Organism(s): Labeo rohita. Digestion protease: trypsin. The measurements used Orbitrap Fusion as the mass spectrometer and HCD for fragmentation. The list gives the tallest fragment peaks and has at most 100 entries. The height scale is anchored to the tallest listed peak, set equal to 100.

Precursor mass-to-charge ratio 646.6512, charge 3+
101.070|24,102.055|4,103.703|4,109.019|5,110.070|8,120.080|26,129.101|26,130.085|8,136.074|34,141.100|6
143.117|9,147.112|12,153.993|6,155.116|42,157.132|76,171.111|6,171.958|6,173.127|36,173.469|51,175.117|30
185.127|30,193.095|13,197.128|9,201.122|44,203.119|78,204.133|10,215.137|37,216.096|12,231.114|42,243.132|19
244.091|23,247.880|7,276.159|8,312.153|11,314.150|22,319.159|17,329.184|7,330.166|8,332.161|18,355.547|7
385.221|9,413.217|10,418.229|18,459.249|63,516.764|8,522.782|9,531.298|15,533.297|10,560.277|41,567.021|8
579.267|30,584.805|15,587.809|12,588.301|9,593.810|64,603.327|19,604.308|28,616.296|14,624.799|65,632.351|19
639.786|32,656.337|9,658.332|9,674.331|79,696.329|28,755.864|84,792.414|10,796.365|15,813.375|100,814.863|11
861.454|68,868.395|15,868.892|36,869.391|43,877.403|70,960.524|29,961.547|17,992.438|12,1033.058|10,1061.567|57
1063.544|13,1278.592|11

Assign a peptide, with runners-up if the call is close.
ALQDYVESDGTRPMVTR
Probability: 99%
Runners-up: n/a

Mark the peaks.
101.070 Q immonium, 102.055 E immonium, 136.074 Y immonium, 157.132 a2, 175.117 y1, 185.127 b2, 459.249 y8++, 516.764 y9++, 560.277 y10++, 603.327 y5, 624.799 y11++, 674.331 y12++, 755.864 y13++, 813.375 y14++, 868.395 y15-H2O++, 868.892 y15-NH3++, 869.391 y15-NH3++ M+1, 877.403 y15++
Likely also present: VMTVTQTLVDGK/2 at m/z 646.35, with 147.112 y1, 204.133 y2, 231.114 b2, 319.159 y3, 332.161 b3, 418.229 y4, 632.351 y6, 861.454 y8, 960.524 y9, 1061.567 y10